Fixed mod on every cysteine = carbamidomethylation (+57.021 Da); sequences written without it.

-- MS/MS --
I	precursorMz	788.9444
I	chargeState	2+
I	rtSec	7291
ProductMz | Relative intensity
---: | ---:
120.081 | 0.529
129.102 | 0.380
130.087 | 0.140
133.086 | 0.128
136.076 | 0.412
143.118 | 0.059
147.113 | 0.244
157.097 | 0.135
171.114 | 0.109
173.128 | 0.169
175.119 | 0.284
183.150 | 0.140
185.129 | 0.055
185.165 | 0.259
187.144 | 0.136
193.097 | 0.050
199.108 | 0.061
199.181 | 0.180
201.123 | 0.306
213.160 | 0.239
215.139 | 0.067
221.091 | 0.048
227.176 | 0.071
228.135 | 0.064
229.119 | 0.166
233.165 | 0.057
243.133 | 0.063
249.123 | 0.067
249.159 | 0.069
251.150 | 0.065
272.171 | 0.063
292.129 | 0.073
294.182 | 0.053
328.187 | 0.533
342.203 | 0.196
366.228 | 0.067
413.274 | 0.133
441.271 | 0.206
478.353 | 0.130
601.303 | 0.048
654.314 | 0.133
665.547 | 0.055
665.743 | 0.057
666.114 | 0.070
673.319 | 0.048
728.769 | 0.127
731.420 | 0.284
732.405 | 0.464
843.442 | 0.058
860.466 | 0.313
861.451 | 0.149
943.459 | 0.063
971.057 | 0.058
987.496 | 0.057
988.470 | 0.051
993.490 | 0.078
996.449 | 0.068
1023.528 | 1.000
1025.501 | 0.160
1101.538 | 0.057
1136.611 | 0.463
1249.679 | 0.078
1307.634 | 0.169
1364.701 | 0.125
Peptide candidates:
  VLDIIYQPQ(+0.98)AIFR (confidence 95%)
Molecular formula: C75H117N17O20
Bonds covered: 7 of 12
Neutral mass: 1575.874 Da
Order not fixed by the main ion series: V1-L2, P8-F12
Interpreted peaks: imm F = 120.081, imm Y = 136.076, y(1) = 175.119, internal AI = 185.129, a(2) = 185.165, internal II-CO = 199.181, internal LD-CO = 201.123, b(2) = 213.160, internal II = 227.176, internal LD = 229.119, internal YQ = 292.129, b(3) = 328.187, internal LDI = 342.203, a(4) = 413.274, b(4) = 441.271, y(6) = 732.405, y(7)-NH3 = 843.442, y(7) = 860.466, y(8) = 1023.528, y(9) = 1136.611

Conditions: Sampled organism(s): Homo sapiens. Experimental condition: strain: HEK293; material: cells; dose: 25 µg peptide. The enzyme used for digestion was trypsin. Peptides were fragmented with HCD.